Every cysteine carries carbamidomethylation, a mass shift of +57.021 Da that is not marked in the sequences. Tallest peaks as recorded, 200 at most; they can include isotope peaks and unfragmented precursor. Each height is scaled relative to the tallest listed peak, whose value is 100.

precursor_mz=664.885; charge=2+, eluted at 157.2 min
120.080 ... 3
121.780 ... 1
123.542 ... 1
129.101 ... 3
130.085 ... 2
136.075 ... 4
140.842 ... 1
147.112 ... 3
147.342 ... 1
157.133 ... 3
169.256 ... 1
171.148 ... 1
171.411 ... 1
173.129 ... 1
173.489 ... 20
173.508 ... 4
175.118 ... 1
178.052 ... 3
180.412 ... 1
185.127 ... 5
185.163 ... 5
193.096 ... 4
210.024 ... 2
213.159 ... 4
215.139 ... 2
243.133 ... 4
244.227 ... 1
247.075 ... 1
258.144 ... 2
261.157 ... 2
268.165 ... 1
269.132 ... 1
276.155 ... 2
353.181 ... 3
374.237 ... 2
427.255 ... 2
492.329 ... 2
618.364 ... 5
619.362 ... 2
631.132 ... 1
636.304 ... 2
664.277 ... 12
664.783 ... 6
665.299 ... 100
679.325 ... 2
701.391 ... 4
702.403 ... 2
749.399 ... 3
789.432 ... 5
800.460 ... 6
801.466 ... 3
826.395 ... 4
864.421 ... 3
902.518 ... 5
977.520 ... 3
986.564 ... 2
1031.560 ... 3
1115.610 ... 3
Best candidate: LALELSALIEEK
ID confidence: confident, 99%
Modified residues: none | Molecular formula: C60H105N13O20 | Calculated mass: 1327.7599 Da | Matched intensity: 13% | Bond coverage: 7 of 11 | Protein match: Melanoma inhibitory activity protein 2 (Mia2, Q91ZV0) | Residues: 668-679 | Species: Mus musculus | Measured neutral mass: 1327.755 Da
Fragment matches: y1 (147.11), y2 (276.16), y6 (702.40), y7 (789.43), y8 (902.52), y9 (1031.56), b2 (185.13), b4 (427.26), y1-H2O (129.10), y1-NH3 (130.09), y2-H2O (258.14), a2 (157.13)
Apparently also in the isolation window: VLESVVADLLNR/2 at m/z 664.38, with y1 (175.12), b2 (213.16), y6 (701.39), y7 (800.46), y9 (986.56), y10 (1115.61)

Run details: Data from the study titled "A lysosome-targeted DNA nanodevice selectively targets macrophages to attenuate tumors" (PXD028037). Sample: Mus musculus. Proteins were digested with trypsin. How were the spectra acquired? On Orbitrap Fusion Lumos, using HCD.